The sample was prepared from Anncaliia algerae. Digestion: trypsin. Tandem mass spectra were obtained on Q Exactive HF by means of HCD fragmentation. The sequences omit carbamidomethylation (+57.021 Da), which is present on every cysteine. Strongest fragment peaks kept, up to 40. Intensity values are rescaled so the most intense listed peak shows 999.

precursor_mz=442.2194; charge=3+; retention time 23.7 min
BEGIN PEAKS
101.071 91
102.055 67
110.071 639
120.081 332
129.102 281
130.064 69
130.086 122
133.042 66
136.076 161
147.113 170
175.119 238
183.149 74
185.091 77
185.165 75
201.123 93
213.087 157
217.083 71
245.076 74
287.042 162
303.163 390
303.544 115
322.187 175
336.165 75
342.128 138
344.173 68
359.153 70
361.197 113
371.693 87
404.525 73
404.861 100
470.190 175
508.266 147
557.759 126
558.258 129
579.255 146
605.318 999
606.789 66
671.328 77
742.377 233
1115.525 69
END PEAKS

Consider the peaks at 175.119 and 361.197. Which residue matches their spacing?
The spacing comes out at 186.078. That corresponds to tryptophan (W), residue mass 186.079.

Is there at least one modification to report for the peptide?
No, nothing to report.

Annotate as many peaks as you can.
175.119 y_1 +R | 361.197 y_2 +W | 508.266 y_3 +F | 605.318 y_4 +P | 303.163 y_4(2+) | 742.377 y_5 +H | 371.693 y_5(2+) | 557.759 y_8(2+) +DEQ | 404.525 y_9(3+) +P | 344.173 y_2-17 | 183.149 a_2 | 185.091 internal PD-28 | 213.087 internal PD | 217.083 internal DE-28 | 245.076 internal DE | 342.128 internal PDE | 470.190 internal PDEQ | 101.071 imm. Q | 102.055 imm. E | 110.071 imm. H | 120.081 imm. F | 404.861 y_9(3+) M+1 | 558.258 y_8(2+) M+1

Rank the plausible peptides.
#1 LPDEQHPFWR (prob. 99%)